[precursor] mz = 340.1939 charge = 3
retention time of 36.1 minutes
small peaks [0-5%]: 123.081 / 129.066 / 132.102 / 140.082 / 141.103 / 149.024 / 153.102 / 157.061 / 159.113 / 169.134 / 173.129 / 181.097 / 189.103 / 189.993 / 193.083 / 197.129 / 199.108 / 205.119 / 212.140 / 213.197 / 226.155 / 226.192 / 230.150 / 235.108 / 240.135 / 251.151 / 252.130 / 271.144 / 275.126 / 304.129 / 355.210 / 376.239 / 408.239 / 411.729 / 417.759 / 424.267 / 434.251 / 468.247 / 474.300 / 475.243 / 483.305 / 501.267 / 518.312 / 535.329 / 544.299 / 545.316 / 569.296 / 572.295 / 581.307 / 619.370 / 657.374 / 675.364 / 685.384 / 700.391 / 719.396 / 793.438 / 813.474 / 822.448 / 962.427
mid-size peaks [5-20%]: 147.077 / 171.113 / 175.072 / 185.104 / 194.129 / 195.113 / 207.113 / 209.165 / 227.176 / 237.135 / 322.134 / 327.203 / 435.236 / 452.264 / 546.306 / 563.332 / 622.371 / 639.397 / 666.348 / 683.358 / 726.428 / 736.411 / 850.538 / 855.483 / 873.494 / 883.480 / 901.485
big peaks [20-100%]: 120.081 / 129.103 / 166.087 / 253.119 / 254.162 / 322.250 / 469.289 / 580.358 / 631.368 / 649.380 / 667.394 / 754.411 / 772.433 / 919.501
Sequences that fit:
- VPRPTKSSF, 0.99
Chemical formula: C46H75N13O13
Theoretical neutral mass: 1017.5607 Da
Bonds covered: 7 of 8
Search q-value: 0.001
Source protein: Deubiquitinase MYSM1 (MYSM1, Q5VVJ2)
Residues: 548-556
Species: Homo sapiens
Observed mass: 1017.560 Da
Annotated peaks:
120.081  immonium F
166.087  y1
169.134  a2
197.129  b2
235.108  y2-H2O
253.119  y2
327.203  internal-PTK
355.210  internal-RPT
411.729  y7 2+
452.264  internal-PRPT
468.247  y4
483.305  internal-RPTK
501.267  internal-PTKSS
569.296  y5
580.358  internal-PRPTK
666.348  y6
667.394  internal-PRPTKS
822.448  y7
901.485  y8-H2O
919.501  y8

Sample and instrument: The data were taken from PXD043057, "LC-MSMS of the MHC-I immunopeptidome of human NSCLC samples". In terms of species, the sample is from Homo sapiens. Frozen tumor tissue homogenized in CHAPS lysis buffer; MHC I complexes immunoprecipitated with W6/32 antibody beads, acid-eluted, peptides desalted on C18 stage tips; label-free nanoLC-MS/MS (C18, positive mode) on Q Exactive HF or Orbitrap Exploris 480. Sample details: material: lung tumor tissue; clinical group: non-small cell lung carcinoma; extract: MHC class I immunoprecipitation (W6/32), eluted peptides. Enzyme: none (no digestion step).